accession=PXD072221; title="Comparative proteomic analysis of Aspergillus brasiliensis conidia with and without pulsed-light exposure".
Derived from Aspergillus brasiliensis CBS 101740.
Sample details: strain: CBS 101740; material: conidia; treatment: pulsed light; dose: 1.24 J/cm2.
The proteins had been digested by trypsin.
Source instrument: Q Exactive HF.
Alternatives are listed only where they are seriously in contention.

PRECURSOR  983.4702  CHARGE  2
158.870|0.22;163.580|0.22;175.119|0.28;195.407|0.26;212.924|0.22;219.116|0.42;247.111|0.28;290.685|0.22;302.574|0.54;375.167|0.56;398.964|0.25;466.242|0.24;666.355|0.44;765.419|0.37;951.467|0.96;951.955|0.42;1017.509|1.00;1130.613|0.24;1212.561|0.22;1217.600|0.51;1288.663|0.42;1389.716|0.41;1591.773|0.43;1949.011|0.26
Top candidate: M(+15.99)VQSDTASIHDVTVQYR (very high, 99%)
Mods: oxidation on M1; Elemental formula: C82H132N24O30S; Mass error: -0.2 ppm; Explained intensity: 64%; Bond coverage: 10 of 16; Protein: Nephrocystin 3-like N-terminal domain-containing protein (ASPBRDRAFT_211648, A0A1L9U3L0); Protein's organism: Aspergillus brasiliensis; Observed mass: 1964.926 Da; Order not fixed by the main ion series: M1-V2, S4-D5, A7-S8, H10-D11, T13-V14, Q15-Y16
Peak assignments:
175.119	y(1)
466.242	y(3)
666.355	y(5)
765.419	y(6)
1017.509	y(8)
1130.613	y(9)
1288.663	y(11)
1389.716	y(12)
1591.773	y(14)
247.111	b(2)
375.167	b(3)
219.116	a(2)
951.467	precursor-CH4SO²⁺